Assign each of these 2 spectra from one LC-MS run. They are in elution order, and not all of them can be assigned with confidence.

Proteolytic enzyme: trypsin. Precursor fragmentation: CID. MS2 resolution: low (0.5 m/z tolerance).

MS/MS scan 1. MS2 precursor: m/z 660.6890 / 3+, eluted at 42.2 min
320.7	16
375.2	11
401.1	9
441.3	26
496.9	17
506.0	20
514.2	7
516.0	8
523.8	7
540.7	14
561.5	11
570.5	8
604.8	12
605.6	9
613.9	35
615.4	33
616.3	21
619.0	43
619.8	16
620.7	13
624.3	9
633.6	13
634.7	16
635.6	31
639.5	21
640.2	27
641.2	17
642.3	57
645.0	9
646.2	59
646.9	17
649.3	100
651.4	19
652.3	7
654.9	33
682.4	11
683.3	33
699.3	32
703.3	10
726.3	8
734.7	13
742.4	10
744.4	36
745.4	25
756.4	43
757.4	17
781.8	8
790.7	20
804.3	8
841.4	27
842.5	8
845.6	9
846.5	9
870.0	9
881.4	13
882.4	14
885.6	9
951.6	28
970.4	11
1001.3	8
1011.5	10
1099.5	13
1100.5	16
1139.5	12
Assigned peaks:
* 401.1 = y3
* 441.3 = y7^2
* 506.0 = y8^2
* 514.2 = y4
* 615.4 = y5
* 619.0 = b10^2
* 654.9 = precursor-18^3
* 683.3 = b11^2
* 726.3 = y6-18
* 742.4 = b6
* 744.4 = y6
* 790.7 = b13^2
* 841.4 = b7
* 842.5 = b7 iso1
* 881.4 = y7
* 970.4 = b8
* 1099.5 = b9
* 1139.5 = y9
Call: [Carbamidomethyl]-TLREQGVEEHETLLLR (45%) / TLRE[Carbamidomethyl]QGVEEHETLLLR (15%)
The doubt is over which residue is modified.

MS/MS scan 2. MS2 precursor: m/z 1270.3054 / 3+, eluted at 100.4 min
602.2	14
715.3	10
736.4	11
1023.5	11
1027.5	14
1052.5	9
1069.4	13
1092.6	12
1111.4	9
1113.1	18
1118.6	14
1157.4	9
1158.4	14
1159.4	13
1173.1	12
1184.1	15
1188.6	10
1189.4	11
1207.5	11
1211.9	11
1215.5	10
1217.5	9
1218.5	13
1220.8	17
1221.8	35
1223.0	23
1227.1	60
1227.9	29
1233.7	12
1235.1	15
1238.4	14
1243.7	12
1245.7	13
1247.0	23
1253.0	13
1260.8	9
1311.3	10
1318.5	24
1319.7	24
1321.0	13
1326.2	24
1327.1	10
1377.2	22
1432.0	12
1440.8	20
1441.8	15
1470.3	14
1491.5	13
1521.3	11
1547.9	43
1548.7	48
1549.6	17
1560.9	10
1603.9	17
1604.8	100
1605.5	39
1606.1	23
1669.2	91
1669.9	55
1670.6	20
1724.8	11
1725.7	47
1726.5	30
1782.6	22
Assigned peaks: none made
Call: unidentified